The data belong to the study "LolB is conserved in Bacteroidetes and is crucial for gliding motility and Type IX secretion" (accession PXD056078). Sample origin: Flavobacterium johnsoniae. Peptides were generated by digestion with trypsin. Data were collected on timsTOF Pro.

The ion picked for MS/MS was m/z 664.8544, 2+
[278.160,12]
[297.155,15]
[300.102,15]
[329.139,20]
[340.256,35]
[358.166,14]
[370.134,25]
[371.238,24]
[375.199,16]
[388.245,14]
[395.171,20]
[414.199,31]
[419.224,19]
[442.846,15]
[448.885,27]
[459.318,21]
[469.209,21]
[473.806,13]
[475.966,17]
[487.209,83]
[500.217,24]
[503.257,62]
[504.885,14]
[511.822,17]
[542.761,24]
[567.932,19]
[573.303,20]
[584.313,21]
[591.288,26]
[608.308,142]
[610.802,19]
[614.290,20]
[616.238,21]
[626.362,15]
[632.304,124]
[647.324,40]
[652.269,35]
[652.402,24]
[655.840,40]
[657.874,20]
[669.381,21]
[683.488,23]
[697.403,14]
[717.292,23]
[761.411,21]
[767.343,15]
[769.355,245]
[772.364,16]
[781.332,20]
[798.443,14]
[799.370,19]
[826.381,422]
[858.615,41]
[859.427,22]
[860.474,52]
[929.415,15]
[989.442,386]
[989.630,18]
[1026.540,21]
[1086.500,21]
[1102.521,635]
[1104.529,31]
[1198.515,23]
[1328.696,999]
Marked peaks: y3 +AER = 375.199; y4 +Q = 503.257; y5 +E = 632.304; y6 +H = 769.355; y7 +G = 826.381; y8 +Y = 989.442; y9 +L = 1102.521; y10^2 +I = 608.308; b3 +LIL = 340.256; b6 +YGH = 697.403; y5-H2O = 614.290; y9-H2O^2 = 542.761; precursor-H2O^2 = 655.840; precursor = 1328.696
Peptide: LILYGHEQAER
Confidence in the match: very high
Mods: none | Formula: C59H93N17O18 | Calculated monoisotopic mass: 1327.6884 Da | Backbone bonds with an ion: 8 of 10 | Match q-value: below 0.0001 | Measured neutral mass: 1327.694 Da